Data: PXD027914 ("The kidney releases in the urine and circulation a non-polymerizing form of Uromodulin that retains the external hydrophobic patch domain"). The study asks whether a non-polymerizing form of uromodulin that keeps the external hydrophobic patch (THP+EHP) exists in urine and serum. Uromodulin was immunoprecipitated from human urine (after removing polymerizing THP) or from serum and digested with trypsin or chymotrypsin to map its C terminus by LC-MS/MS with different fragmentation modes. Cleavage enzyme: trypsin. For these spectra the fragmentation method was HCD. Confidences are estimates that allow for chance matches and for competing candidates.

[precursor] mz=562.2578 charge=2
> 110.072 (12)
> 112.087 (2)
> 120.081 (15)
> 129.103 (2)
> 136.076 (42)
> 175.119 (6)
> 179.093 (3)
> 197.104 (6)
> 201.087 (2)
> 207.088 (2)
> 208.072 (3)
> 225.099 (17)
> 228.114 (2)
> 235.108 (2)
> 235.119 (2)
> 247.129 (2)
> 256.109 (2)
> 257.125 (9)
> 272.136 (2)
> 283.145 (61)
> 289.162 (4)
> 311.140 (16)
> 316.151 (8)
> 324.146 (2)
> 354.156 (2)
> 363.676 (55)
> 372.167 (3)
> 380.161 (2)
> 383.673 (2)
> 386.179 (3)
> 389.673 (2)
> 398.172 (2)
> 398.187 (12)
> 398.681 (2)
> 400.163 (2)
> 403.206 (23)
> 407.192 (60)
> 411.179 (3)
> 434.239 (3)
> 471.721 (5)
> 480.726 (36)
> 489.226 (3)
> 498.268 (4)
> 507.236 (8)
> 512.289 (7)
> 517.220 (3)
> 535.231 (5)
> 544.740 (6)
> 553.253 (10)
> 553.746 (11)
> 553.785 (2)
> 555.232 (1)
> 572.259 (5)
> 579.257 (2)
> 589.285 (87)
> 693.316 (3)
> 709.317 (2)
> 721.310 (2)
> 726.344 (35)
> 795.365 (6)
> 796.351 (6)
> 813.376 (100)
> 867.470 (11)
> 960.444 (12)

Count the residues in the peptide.
8 amino acid residues.

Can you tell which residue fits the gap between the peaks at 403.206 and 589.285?
Subtraction gives 186.079, which matches the residue mass of tryptophan (W) (186.079).

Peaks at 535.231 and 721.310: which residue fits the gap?
The separation is 186.079, consistent with tryptophan (W) at residue mass 186.079.

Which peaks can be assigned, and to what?
110.072 (Imm-H) | 112.087 (Imm-R-NH3) | 120.081 (Imm-F) | 136.076 (Imm-Y) | 175.119 (y1+) | 197.104 (SH-CO internal) | 207.088 (SH-H2O internal) | 225.099 (SH internal) | 235.108 (FS internal) | 272.136 (y2-NH3+) | 283.145 (a2+) | 289.162 (y2+) | 311.140 (b2+) | 324.146 (HW internal) | 354.156 (FSH-H2O internal) | 363.676 (y5++) | 372.167 (FSH internal) | 380.161 (b3-H2O+) | 386.179 (y3-NH3+) | 398.172 (b3+) | 398.187 (y6-H2O++) | 398.681 (y6-NH3++) | 403.206 (y3+) | 407.192 (y6++) | 411.179 (SHW internal) | 471.721 (y7-H2O++) | 480.726 (y7++) | 507.236 (a4+) | 517.220 (b4-H2O+) | 535.231 (b4+) | 553.253 (p-H2O++) | 553.746 (p-NH3++) | 572.259 (y4-NH3+) | 589.285 (y4+) | 693.316 (a5+) | 709.317 (y5-NH3+) | 721.310 (b5+) | 726.344 (y5+) | 795.365 (y6-H2O+) | 796.351 (y6-NH3+) | 813.376 (y6+) | 960.444 (y7+)

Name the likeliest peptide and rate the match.
YFSHWNNR
Conf.: 99%